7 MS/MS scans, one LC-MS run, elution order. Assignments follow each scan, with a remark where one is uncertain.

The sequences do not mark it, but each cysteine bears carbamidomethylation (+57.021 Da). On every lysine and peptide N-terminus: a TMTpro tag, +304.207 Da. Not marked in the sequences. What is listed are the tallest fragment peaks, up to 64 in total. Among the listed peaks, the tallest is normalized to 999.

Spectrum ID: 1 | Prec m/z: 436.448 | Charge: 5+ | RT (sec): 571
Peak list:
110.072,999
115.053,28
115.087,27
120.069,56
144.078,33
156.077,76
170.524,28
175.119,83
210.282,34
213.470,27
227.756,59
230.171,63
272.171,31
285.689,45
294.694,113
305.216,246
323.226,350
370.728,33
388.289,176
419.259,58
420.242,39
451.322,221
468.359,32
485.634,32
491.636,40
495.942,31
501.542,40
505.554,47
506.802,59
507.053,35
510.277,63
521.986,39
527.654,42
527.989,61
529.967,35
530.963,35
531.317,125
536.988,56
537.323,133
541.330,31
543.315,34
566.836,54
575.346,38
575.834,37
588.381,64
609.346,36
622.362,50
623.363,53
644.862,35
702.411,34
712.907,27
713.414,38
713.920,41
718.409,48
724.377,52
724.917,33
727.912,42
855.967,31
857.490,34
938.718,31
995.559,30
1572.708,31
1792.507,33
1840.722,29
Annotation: none
Plausible peptides: no reliable match
Precursor neutral mass: 2177.204 Da

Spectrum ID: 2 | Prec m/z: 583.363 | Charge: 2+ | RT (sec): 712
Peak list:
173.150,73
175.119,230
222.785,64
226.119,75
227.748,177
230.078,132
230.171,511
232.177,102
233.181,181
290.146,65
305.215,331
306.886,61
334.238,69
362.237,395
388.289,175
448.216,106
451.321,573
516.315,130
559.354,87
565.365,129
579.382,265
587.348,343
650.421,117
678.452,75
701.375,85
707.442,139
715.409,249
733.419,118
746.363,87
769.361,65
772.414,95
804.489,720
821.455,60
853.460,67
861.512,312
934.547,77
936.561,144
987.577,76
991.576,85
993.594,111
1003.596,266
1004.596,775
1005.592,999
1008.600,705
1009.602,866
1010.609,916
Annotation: none
Plausible peptides: none found
Precursor neutral mass: 1164.711 Da

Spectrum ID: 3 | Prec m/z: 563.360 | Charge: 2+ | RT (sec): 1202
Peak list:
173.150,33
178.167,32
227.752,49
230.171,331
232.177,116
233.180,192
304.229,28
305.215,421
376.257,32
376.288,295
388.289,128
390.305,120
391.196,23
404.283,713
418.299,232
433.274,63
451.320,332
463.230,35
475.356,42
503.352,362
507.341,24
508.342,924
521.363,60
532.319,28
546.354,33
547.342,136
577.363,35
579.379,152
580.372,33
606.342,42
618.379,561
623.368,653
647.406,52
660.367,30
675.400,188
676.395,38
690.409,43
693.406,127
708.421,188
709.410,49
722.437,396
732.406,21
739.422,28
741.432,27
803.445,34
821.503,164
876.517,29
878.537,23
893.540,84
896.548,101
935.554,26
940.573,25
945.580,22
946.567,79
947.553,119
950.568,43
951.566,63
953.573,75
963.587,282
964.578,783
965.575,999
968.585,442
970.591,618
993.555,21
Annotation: none
Plausible peptides: unidentified
Precursor neutral mass: 1124.705 Da

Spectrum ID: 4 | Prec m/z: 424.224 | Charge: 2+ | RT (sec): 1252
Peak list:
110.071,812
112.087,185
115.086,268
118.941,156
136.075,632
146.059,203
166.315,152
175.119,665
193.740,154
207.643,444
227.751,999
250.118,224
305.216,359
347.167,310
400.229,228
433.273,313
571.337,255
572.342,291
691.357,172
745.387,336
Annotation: none
Plausible peptides: no reliable match
Precursor neutral mass: 846.433 Da

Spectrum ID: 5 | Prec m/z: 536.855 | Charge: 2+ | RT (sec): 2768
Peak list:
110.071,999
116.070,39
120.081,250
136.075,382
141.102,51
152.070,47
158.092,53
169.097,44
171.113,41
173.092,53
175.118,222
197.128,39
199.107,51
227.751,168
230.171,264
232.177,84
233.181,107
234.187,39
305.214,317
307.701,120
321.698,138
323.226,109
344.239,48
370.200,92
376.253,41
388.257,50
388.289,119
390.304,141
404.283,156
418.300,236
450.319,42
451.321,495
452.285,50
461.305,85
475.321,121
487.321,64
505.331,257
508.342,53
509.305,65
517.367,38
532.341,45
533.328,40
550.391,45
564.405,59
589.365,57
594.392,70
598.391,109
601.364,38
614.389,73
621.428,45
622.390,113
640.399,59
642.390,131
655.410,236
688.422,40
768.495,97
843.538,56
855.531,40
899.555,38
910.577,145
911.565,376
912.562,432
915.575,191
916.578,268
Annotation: none
Plausible peptides: no reliable match
Precursor neutral mass: 1071.695 Da

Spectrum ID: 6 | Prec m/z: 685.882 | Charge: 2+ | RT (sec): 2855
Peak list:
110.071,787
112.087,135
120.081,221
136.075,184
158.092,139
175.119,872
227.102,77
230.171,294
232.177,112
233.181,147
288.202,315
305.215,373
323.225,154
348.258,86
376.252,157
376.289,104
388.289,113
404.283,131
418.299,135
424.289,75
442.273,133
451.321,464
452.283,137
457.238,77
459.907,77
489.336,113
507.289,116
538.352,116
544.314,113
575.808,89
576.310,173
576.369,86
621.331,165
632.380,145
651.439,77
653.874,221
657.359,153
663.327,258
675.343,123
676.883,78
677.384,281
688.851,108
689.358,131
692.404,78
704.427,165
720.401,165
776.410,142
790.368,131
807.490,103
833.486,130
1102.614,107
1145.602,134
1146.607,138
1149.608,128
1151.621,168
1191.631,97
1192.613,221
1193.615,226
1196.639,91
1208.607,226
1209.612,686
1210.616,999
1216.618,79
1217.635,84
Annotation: [(112.087, "Imm-R-NH3"), (136.075, "Imm-Y"), (158.092, "y1-NH3"), (175.119, "y1"), (305.215, "cleaved tag"), (348.258, "a1"), (376.252, "b1"), (489.336, "b2"), (576.369, "b3"), (676.883, "precursor-H2O++"), (704.427, "b4"), (1196.639, "b8")]
Plausible peptides:
#1 ALSQYLTDR | 55%
Precursor neutral mass: 1369.749 Da

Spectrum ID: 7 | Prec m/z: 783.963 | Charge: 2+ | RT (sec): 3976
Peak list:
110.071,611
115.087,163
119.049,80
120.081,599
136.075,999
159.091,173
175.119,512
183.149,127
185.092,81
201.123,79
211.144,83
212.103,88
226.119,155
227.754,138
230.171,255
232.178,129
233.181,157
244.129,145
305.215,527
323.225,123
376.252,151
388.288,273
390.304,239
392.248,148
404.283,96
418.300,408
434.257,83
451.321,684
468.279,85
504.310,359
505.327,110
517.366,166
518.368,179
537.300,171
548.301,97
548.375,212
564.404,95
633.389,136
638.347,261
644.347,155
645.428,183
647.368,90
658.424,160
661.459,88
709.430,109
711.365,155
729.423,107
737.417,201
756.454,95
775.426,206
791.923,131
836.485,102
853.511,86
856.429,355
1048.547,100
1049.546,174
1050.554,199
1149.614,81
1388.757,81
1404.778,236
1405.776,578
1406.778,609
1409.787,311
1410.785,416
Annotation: none
Plausible peptides: not identified
Precursor neutral mass: 1565.911 Da

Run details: The biological material was derived from Homo sapiens. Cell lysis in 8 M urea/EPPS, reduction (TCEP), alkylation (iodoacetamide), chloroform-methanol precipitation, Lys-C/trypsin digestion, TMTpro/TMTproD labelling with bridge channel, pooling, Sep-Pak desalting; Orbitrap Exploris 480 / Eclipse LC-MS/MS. Sample conditions: material: cells. enzyme=trypsin. The fragments were produced by HCD.